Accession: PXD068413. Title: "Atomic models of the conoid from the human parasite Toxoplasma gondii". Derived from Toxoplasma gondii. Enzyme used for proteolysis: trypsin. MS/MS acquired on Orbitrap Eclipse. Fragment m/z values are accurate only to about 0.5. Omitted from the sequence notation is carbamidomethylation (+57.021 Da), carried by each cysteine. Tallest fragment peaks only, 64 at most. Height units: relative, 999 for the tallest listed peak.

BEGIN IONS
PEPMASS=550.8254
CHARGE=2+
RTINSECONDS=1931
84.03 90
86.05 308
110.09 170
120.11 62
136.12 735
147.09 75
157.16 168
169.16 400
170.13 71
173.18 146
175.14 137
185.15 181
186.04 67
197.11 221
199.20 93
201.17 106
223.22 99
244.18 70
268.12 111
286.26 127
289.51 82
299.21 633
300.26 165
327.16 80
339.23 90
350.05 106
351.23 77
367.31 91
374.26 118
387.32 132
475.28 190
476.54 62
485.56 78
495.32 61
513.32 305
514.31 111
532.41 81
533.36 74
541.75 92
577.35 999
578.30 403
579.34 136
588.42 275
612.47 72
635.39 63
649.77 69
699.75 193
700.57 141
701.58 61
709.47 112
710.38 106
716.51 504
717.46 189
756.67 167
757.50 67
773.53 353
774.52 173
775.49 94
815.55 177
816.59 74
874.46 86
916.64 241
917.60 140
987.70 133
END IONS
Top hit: IATVQLTAQR, probability 99%
Modified residues: none
Theoretical neutral mass: 1099.6350 Da
Cleavages seen: 8 of 9
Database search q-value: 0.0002
From protein: Transmembrane protein (TGME49_225330, S8G5S4)
Protein positions: 463-472
Observed mass: 1099.636 Da
Residues the ladder does not order: A8-Q9
Annotation: 175.14 is y1 | 374.26 is y3 | 475.28 is y4 | 588.42 is y5 | 716.51 is y6 | 815.55 is y7 | 916.64 is y8 | 987.70 is y9 | 185.15 is b2 | 286.26 is b3 | 513.32 is b5 | 367.31 is b4-18 | 495.32 is b5-18 | 709.47 is b7-18 | 157.16 is a2 or y1-18 | 541.75 is p-18^2 | 514.31 is b5+i | 717.46 is y6+i | 816.59 is y7+i | 917.60 is y8+i